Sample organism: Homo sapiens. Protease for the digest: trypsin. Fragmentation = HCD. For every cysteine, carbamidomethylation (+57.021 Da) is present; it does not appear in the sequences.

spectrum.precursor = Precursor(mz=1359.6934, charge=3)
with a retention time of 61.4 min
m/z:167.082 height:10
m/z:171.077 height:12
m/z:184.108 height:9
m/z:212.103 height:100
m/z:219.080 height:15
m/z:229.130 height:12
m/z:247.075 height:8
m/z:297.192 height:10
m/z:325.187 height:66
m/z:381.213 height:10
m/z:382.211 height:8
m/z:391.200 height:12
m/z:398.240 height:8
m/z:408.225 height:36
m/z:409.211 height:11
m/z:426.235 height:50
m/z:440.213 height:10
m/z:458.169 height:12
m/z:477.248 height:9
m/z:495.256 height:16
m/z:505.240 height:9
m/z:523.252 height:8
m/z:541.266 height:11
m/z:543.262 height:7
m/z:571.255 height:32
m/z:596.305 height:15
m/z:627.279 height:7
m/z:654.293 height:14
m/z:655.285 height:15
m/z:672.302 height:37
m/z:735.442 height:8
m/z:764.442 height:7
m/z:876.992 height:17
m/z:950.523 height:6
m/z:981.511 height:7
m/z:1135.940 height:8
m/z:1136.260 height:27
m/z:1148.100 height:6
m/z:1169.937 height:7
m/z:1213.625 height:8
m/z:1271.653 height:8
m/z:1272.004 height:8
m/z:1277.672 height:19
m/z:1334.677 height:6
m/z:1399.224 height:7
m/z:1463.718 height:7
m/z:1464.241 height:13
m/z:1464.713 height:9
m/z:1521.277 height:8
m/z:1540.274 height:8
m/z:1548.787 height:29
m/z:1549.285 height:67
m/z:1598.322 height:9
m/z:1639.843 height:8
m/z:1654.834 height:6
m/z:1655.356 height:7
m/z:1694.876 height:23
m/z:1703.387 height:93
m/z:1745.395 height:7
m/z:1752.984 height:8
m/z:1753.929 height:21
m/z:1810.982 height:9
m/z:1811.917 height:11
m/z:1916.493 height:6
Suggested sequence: DMPNLTPLVGLEELEMSGNHFPEIRPGSFHGLSSLKK, 90%
Modifications: none; Calculated monoisotopic mass: 4076.0500 Da; Precursor error: +2.1 ppm; Bond coverage: 14 of 36
Peaks accounted for:
219.080,a2+
247.075,b2+
325.187,int(PNL)
426.235,int(PNLT)
458.169,b4+
543.262,a5+
571.255,b5+
654.293,b6-H2O+
655.285,b6-NH3+
672.302,b6+
876.992,y16++
950.523,y17++
981.511,b9+
1148.100,y21++
1213.625,y22++
1277.672,y35+++
1334.677,y24++
1399.224,y25++
1463.718,y26++
1540.274,y28-NH3++
1548.787,y28++
1549.285,y28++ M+1
1598.322,y29++
1654.834,y30++
1694.876,y31-NH3++
1703.387,y31++
1745.395,y32-NH3++
1752.984,y16+
1753.929,y32++